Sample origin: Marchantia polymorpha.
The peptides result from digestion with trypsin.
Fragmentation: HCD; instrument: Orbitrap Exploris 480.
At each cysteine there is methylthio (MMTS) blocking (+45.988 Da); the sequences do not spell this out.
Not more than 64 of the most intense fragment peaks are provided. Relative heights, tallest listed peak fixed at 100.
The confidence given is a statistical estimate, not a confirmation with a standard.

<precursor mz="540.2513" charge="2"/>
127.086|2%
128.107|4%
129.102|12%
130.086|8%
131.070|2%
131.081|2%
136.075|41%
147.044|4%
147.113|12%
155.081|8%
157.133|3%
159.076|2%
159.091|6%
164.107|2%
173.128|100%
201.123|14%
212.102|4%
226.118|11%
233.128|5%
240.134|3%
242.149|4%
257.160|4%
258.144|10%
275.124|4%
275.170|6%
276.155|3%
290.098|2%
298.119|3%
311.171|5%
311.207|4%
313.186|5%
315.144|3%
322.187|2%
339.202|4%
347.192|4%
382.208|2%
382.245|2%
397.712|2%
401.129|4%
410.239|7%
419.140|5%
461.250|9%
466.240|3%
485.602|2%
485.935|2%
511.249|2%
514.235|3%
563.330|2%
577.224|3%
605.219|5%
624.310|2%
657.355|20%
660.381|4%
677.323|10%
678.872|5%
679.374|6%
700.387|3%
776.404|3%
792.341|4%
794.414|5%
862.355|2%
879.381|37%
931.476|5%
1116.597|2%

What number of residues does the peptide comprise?
A total of 9 residues.

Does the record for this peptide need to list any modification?
No, nothing to report.

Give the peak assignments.
y1+ +K 147.113; y2+ +Q 275.170; y3+ +W 461.250; y5+ +SE 677.323; y7+ +SD 879.381; b2+ +SI 201.123; y1-H2O+ 129.102; y1-NH3+ 130.086; y2-H2O+ 257.160; y2-NH3+ 258.144; y7-NH3+ 862.355; a2+ 173.128; SDS internal 290.098; WQ internal 315.144; SDSE internal 419.140; Imm-W 159.091

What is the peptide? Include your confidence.
SISDSEWQK
Confidence: secure

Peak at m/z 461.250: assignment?
The ion y3+ accounts for m/z 461.250: the last 3 residues (WQK), charge 1+.